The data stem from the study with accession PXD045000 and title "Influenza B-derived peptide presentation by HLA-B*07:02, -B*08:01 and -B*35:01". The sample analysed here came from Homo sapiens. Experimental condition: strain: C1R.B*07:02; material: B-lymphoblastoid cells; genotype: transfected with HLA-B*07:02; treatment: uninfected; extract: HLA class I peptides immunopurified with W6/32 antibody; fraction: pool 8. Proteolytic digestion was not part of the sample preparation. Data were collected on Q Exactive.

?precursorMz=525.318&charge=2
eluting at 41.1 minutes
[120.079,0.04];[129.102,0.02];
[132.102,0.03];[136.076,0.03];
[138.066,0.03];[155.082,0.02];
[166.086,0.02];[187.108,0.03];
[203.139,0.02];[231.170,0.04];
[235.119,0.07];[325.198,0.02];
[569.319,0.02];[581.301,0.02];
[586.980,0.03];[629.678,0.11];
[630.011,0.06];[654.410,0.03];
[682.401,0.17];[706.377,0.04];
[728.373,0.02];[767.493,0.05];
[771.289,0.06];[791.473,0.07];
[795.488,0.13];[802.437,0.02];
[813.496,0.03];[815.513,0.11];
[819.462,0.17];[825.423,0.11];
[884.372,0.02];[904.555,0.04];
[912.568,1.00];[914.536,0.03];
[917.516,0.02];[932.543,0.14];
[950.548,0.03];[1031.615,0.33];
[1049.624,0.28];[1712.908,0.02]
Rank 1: HPARPFLLV
P(correct): 99%
Mods: none
Monoisotopic mass: 1048.6182 Da
Share of listed intensity explained: 64%
Protein match: Ribosome biogenesis protein BOP1 (BOP1, Q14137)
Position in protein: 588-596
Organism: Homo sapiens
Observed mass: 1048.621 Da
Annotated peaks: {"y(2)": 231.17, "y(7)": 815.51, "y(8)": 912.57, "b(2)": 235.12, "b(6)": 706.38, "b(7)": 819.46, "b(8)": 932.54, "b(7)-NH3": 802.44, "b(8)-H2O": 914.54, "a(7)": 791.47, "a(8)": 904.56, "parent": 1049.62, "PAR internal": 325.20, "PARPF internal": 569.32, "PARPFL internal": 682.40, "F immonium": 120.08}